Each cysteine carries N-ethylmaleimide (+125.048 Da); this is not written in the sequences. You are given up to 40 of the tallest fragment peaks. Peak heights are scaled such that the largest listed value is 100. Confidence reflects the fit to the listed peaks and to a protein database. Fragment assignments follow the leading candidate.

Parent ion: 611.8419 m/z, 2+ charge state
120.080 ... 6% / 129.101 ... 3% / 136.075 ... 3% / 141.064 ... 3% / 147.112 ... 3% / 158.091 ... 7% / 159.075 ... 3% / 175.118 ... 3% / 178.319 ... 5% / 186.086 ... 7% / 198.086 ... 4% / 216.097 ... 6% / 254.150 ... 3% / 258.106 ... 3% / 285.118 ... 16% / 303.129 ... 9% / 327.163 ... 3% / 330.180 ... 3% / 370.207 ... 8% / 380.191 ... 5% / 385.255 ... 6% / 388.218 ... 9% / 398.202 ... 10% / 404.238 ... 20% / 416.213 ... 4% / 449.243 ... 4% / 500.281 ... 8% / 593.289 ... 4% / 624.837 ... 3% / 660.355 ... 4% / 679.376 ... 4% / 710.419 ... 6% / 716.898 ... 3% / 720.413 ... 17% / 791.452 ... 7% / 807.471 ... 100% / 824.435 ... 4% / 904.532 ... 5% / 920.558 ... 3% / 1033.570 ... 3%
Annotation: 147.112 y1, 500.281 y5, 710.419 y7, 807.471 y8, 404.238 y8++, 920.558 y9, 159.075 b2, 216.097 b3, 303.129 b4, 416.213 b5, 129.101 y1-H2O, 141.064 b2-H2O, 198.086 b3-H2O, 285.118 b4-H2O, 398.202 b5-H2O, 388.218 a5, 158.091 int(GQ-CO), 186.086 int(GQ)
Possible identities:
1) ASGSIPPLPAGQK [firm, 99%]
PTMs: none
Chemical formula: C54H91N15O17
Theoretical neutral mass: 1221.6717 Da
Explained intensity: 68%
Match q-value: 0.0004
Taxon: Rhodotorula toruloides
Observed mass: 1221.669 Da
Order not shown by the fragments: A1-S2, P7-L8, P9-Q12

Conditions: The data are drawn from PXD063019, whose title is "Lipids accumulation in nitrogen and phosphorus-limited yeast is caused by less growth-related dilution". The study covers Yarrowia lipolytica and Rhodotorula toruloides. Recorded for this sample: strain: IFO0880; material: cells; method: label-free data-dependent acquisition, Orbitrap Fusion Lumos. Digestion was done with trypsin. Fragmentation method: HCD.